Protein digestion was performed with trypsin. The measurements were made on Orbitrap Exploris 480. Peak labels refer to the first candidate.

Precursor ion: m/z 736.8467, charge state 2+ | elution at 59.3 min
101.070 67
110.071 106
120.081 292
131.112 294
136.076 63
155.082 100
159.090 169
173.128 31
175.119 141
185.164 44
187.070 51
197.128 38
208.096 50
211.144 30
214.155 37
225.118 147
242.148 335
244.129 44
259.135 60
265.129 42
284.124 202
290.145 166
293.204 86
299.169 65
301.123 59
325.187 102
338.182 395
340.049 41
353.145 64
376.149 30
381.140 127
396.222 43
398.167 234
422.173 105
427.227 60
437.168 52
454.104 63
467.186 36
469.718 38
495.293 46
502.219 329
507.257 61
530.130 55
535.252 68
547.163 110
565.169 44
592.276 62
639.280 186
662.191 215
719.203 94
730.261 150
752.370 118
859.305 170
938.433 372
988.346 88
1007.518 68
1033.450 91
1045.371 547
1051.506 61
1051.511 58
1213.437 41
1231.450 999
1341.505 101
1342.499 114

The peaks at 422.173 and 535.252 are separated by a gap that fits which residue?
The residue mass of leucine or isoleucine (L/I) is 113.084, which matches the gap of 113.079.

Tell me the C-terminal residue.
R, that is, arginine.

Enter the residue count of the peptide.
Number of residues: 12.

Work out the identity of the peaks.
* 101.07 = imm(Q)
* 110.07 = imm(H)
* 120.08 = imm(F)
* 136.08 = imm(Y)
* 175.12 = y1
* 290.15 = y2
* 422.17 = b3
* 469.72 = y8++
* 502.22 = y4
* 507.26 = a4
* 535.25 = b4
* 592.28 = b5
* 639.28 = y5
* 752.37 = y6
* 938.43 = y8
* 1051.51 = b9-NH3
* 1051.51 = y9

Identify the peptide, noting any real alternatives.
(-17.03)-QYFIGELHPDDR, 99%
Further peaks fit a co-eluting peptide: IQWGEEC(+45.99)QDYR, 2+, precursor 736.80. Ions: b2 242.15, y2 338.18, y5 730.26, y6 859.31, y7 988.35, y8 1045.37, y9 1231.45